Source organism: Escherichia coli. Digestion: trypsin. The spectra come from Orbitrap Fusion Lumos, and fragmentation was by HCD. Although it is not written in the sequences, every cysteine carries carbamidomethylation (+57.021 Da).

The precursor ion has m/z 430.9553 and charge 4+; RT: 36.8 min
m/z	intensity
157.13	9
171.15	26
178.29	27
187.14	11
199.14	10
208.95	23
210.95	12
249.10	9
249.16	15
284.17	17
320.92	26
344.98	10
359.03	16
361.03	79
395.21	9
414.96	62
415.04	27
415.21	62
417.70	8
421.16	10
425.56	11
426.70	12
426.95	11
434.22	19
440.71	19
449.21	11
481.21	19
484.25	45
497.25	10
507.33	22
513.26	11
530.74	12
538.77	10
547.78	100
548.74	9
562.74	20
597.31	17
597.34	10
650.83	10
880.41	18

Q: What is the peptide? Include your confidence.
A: M[Oxidation]CIFQHQYLAEHK
Confidence: 99%

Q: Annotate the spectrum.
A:
mz,ion
284.17,y2
395.21,y3-H2O
414.96,precursor-CH4SO++++
415.21,precursor-CH4SO++++ isotope
421.16,b3
426.70,precursor-NH3++++
426.95,precursor-NH3++++ isotope
434.22,y10+++
481.21,b7++
484.25,y4
513.26,y8++
562.74,b8++
597.34,y5
650.83,y10++

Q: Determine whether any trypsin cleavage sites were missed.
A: None present.

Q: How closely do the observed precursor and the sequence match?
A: The theoretical m/z is 430.9538, which gives an error of +3.5 ppm.